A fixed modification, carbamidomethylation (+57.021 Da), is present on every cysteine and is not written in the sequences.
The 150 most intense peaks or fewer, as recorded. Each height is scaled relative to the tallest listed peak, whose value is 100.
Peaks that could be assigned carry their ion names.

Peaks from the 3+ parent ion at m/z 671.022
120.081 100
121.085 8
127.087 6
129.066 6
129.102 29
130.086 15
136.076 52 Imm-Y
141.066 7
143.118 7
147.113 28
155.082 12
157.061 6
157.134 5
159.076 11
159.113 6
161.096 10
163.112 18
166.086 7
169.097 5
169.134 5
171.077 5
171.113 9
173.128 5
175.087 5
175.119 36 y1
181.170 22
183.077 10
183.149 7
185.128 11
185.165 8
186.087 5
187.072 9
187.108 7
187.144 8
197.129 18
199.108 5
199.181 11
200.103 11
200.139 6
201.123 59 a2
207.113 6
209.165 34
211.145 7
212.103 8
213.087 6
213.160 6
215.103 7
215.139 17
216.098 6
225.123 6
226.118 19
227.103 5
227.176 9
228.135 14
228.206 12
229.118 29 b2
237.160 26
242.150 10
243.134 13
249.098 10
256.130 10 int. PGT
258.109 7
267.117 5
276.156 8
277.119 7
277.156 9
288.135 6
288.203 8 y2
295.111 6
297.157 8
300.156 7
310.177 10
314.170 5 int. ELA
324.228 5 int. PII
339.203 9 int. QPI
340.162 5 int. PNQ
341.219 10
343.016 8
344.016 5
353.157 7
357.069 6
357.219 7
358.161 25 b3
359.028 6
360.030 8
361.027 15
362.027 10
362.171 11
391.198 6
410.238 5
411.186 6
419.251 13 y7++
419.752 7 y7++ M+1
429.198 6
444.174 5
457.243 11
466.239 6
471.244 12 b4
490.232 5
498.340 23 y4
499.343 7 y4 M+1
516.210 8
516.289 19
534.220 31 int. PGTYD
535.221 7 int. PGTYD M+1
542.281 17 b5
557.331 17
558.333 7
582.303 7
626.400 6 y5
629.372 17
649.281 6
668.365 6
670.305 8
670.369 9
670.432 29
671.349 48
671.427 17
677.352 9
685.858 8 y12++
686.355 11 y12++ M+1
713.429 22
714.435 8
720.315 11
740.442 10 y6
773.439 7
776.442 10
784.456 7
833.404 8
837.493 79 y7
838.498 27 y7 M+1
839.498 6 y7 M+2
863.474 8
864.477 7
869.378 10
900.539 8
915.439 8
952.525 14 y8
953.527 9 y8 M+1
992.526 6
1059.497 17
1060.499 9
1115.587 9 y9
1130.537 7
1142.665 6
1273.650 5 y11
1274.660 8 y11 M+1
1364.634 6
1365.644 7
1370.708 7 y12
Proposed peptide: DLELAVPGTYDPNQPIIR, probability 99%
PTMs: none | Molecular formula: C90H143N23O29 | Theoretical neutral mass: 2010.0422 Da | Intensity explained: 31% | Backbone bonds with an ion: 14 of 17 | Species: Homo sapiens | Precursor neutral mass: 2010.044 Da | Stretches of unproven order: D1-L2, G8-T9, P15-I16

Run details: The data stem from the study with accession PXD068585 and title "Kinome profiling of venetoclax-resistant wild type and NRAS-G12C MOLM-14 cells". This one is from Homo sapiens. Sample conditions: strain: MOLM-14; material: cells; genotype: NRAS G12C; extract: multiplexed kinase inhibitor bead enrichment. Peptides were produced with trypsin as the protease. How were the spectra acquired? On Q Exactive HF, using HCD.